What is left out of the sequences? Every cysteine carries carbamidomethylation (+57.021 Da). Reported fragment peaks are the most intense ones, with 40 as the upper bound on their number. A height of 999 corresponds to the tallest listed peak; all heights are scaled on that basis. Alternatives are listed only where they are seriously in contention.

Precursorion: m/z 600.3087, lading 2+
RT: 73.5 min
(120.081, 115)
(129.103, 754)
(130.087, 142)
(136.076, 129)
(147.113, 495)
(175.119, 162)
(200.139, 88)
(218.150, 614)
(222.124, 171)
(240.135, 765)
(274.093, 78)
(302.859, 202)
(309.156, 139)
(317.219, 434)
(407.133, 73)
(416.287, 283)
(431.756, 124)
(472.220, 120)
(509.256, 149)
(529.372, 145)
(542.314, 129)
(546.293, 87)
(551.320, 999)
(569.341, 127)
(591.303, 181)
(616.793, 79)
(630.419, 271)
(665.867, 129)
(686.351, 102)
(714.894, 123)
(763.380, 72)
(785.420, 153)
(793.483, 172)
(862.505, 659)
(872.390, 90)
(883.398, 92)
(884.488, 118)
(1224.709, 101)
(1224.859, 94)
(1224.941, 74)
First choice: (pyro)-QKS(ph)YTLVVAK
Certainty: secure
Chemical formula: C52H87N12O18P | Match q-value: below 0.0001 | Source protein: Band 4.1-like protein 2 (EPB41L2, O43491) | Protein positions: 85-94 | Precursor neutral mass: 1198.603 Da | Order not shown by the fragments: Q1-K2
Fragment annotation:
(120.081, 115) [?]
(129.103, 754) [y(1)-H2O]
(130.087, 142) [y(1)-NH3]
(136.076, 129) [imm. Y]
(147.113, 495) [y(1)]
(175.119, 162) [?]
(200.139, 88) [y(2)-H2O]
(218.150, 614) [y(2)]
(222.124, 171) [b(2)-H2O]
(240.135, 765) [b(2)]
(274.093, 78) [?]
(302.859, 202) [?]
(309.156, 139) [b(3)-H3PO4]
(317.219, 434) [y(3)]
(407.133, 73) [b(3)]
(416.287, 283) [y(4)]
(431.756, 124) [y(8)-H3PO4 2+]
(472.220, 120) [b(4)-H3PO4]
(509.256, 149) [?]
(529.372, 145) [y(5)]
(542.314, 129) [?]
(546.293, 87) [?]
(551.320, 999) [p-H3PO4 2+]
(569.341, 127) [?]
(591.303, 181) [p-H2O 2+]
(616.793, 79) [?]
(630.419, 271) [y(6)]
(665.867, 129) [?]
(686.351, 102) [b(6)-H3PO4]
(714.894, 123) [?]
(763.380, 72) [?]
(785.420, 153) [b(7)-H3PO4]
(793.483, 172) [y(7)]
(862.505, 659) [y(8)-H3PO4]
(872.390, 90) [?]
(883.398, 92) [b(7)]
(884.488, 118) [b(8)-H3PO4]
(1224.709, 101) [?]
(1224.859, 94) [?]
(1224.941, 74) [?]

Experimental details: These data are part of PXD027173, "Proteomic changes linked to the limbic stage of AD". Sample from Homo sapiens. Digest: trypsin. Instrument: Q Exactive HF, HCD.